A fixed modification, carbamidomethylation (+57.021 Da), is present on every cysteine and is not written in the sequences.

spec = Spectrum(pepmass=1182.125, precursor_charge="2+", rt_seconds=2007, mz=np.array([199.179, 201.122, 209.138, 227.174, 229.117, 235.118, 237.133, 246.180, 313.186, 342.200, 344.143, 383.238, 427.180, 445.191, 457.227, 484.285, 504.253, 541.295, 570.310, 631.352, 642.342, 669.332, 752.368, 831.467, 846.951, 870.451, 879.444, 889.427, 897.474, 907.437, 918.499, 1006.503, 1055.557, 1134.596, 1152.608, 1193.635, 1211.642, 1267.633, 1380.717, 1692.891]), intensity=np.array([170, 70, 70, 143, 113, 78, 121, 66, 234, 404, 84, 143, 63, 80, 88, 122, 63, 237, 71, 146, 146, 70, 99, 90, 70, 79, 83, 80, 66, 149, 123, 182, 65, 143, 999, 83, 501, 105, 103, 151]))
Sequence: LLDLDTPSKLDPHSSIFTHVK
Confidence: 99%
Modified residues: none
Calculated mass: 2362.2533 Da
Bond coverage: 14 of 20
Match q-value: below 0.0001
Source protein: Tryptophan halogenase (Fjoh_1110, A5FKY4)
Location: 171-191
Organism: Flavobacterium johnsoniae
Fragment matches: y2 246.180, y3 383.238, y4 484.285, y5 631.352, y7 831.467, y8 918.499, y9 1055.557, y10 1152.608, y11 1267.633, y12 1380.717, y15 1692.891, y15^2 846.951, y16^2 897.474, b2 227.174, b3 342.200, b5 570.310, b11 1211.642, y10-H2O 1134.596, b11-H2O 1193.635, a2 199.179, int(SI) 201.122, int(HV-CO) 209.138, int(LD) 229.117, int(PH) 235.118, int(HV) 237.133, int(PSK) 313.186, int(DLD) 344.143, int(DLDT) 445.191, int(LDLD) 457.227, int(PSKLD) 541.295, int(PHSSIF) 669.332

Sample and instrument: Sample organism: Flavobacterium johnsoniae UW101. Recorded for this sample: strain: UW101; material: soluble fraction; extract: SDS-PAGE gel bands, trypsin digest. The protein sample was treated with trypsin for digestion. For these measurements the instrument was Orbitrap Fusion Lumos.